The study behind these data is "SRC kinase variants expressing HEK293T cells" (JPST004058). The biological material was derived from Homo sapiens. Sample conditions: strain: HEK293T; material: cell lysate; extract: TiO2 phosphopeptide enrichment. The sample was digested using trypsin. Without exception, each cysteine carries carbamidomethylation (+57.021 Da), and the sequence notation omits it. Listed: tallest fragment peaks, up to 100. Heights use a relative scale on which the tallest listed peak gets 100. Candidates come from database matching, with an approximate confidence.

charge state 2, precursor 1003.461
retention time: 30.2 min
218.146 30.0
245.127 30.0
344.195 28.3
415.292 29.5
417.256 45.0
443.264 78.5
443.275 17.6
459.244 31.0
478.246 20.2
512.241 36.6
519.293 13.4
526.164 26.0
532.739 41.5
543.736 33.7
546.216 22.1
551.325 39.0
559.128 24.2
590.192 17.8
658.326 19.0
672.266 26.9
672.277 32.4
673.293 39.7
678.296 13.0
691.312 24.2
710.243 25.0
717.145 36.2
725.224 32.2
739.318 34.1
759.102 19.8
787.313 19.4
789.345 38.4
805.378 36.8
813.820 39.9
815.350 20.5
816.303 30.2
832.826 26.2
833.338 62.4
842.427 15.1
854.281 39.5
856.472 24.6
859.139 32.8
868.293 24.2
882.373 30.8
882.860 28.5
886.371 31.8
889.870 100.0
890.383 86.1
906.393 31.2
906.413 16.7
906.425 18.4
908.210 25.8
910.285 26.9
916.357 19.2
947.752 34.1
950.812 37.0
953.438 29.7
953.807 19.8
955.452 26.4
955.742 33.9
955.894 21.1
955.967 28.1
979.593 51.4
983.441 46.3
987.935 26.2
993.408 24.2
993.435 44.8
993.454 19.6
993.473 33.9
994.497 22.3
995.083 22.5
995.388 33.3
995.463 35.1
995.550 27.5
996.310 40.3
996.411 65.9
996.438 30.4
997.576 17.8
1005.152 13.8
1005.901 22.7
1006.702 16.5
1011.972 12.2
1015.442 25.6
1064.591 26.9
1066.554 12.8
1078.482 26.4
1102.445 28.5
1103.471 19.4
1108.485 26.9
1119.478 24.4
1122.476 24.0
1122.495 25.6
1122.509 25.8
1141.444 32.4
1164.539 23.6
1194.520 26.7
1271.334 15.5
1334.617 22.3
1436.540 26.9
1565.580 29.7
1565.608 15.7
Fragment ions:
y2 +AK	218.146
y5 +Y[+79.9663]PN	672.277
y15 2+	889.870
b5	551.325
b10	1164.539
b12 +AV	1334.617
b13 2+ +Y[+79.9663]	789.345
y9-NH3 2+	512.241
y14-NH3 2+	832.826
b15-NH3 2+	886.371
Assignment: VKPPEGY[+79.9663]DVVAVY[+79.9663]PNAK (prob. 90%)
PTMs: phosphorylation on Y7 and phosphorylation on Y13
Elemental formula: C86H134N20O31P2
Calculated monoisotopic mass: 2004.8999 Da
Explained intensity: 13%
Cleavages seen: 6 of 16
Organism: Homo sapiens
Residues the ladder does not order: V1-K2, P3-E5, G6-V10, A11-V12, P14-N15, A16-K17